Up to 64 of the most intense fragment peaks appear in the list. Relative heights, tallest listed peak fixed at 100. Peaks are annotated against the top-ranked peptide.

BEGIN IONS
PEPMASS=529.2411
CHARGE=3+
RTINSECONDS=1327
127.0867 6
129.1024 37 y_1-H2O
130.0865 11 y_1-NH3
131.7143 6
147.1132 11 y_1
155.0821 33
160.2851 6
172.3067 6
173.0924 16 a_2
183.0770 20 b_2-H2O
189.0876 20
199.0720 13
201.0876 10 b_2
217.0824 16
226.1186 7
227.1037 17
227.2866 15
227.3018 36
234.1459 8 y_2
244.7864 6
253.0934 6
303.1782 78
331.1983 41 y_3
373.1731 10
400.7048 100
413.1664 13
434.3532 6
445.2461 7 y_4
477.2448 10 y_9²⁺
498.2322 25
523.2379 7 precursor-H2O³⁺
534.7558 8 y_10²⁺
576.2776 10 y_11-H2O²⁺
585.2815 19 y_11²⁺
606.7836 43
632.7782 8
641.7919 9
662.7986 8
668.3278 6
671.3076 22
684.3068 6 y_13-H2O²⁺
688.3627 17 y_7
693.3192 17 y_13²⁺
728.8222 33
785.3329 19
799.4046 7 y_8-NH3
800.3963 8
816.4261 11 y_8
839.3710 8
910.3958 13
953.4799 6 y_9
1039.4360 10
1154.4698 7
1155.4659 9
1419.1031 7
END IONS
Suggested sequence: EASETDHQSGVNPSK
Probability: 0.99
Error: -0.1 ppm
Cleavages seen: 10 of 14
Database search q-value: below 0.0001
Observed mass: 1584.701 Da
Stretches of unproven order: E1-A2, S3-E4, S9-V11

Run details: Sample origin: Arabidopsis thaliana. Conditions of this sample: strain: Col-0; material: seedlings, 7-day-old; extract: streptavidin pull-down of biotinylated proteins, on-bead trypsin digest. Cleavage enzyme: trypsin. The spectra come from Orbitrap Exploris 480, and fragmentation was by HCD.